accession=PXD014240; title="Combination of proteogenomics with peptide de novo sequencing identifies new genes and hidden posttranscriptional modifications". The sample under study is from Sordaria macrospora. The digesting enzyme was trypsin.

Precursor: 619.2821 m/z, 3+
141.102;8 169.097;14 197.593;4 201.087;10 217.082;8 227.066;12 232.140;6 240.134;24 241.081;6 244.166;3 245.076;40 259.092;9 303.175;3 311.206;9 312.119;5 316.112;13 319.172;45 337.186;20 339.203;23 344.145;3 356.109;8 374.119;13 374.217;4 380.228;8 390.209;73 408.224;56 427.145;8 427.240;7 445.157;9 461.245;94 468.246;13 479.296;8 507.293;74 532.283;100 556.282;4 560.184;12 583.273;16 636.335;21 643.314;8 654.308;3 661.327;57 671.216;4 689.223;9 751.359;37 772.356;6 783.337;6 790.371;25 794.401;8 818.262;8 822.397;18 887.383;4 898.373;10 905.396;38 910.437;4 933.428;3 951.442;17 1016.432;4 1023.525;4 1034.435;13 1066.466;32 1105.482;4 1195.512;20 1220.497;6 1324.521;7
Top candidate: PAPAAVEDAEDEEAAAGRS
Estimated confidence: almost certain
Modified residues: none
Chemical formula: C75H118N22O33
Precursor mass error: +0.7 ppm
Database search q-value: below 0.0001
Protein: RING-type E3 ubiquitin transferase (SMACR_07521, A0A8S8ZZC9)
Measured neutral mass: 1854.824 Da
Peaks accounted for:
y6	532.28
y5	461.25
b6	507.29
y4	390.21
y7	661.33
b5	408.22
y3	319.17
internal ED	245.08
y9	905.40
b8	751.36
b11	1066.47
y8	790.37
internal APA	240.13
internal PAAV	339.20
b7	636.34
b12	1195.51
b4	337.19
b9	822.40
b10	951.44
internal PAAVED	583.27
b2	169.10
internal EDA	316.11
y10	1034.44
internal EDE	374.12
internal PAAVE	468.25
internal ED-H2O	227.07
internal AE	201.09
internal EDAE	445.16
internal EE	259.09
a6	479.30
internal EDE-H2O	356.11
a5	380.23
internal ED-CO	217.08
y7-H2O	643.31
a2	141.10
a9	794.40
y8-H2O	772.36
internal EE-H2O	241.08
y12	1220.50
y9-H2O	887.38
y11	1105.48
y10-H2O	1016.43
internal VED	344.15
b10-H2O	933.43